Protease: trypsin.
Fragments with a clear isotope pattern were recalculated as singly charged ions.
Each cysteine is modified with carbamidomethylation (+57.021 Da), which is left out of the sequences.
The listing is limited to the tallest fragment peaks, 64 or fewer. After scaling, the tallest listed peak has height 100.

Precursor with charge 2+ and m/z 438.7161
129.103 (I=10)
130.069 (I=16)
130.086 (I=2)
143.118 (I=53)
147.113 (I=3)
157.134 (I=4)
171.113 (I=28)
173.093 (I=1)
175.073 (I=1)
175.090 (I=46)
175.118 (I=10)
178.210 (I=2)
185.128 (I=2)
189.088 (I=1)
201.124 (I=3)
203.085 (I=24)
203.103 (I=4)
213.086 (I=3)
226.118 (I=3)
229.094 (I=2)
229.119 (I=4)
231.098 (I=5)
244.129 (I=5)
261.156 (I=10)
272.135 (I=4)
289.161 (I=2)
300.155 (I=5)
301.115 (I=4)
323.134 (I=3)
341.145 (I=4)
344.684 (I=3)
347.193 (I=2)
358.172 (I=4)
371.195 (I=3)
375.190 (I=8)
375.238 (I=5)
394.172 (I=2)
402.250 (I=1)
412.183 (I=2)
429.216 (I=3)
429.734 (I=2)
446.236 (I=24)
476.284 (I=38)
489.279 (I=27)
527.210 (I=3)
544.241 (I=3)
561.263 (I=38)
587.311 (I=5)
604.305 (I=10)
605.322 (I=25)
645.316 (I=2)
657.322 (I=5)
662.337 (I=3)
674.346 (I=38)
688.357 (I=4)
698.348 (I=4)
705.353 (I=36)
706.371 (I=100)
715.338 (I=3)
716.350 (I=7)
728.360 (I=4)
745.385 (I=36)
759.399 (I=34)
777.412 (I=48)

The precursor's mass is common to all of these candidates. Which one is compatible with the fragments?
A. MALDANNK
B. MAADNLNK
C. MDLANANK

Candidate A: MALDANNK. b and y ions with a match: 7 for A, 5 for B and 4 for C.

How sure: secure
Marked peaks: y1-H2O = 129.103; y1-NH3 = 130.086; y1 = 147.113; a2 = 175.090; b2 = 203.085; y2-NH3 = 244.129; y2 = 261.156; ALD internal = 300.155; DAN internal = 301.115; y3-NH3 = 358.172; ALDA internal = 371.195; y4 = 446.236; y5-NH3 = 544.241; y5 = 561.263; y6-NH3 = 657.322; y6 = 674.346; y7-NH3 = 728.360; y7 = 745.385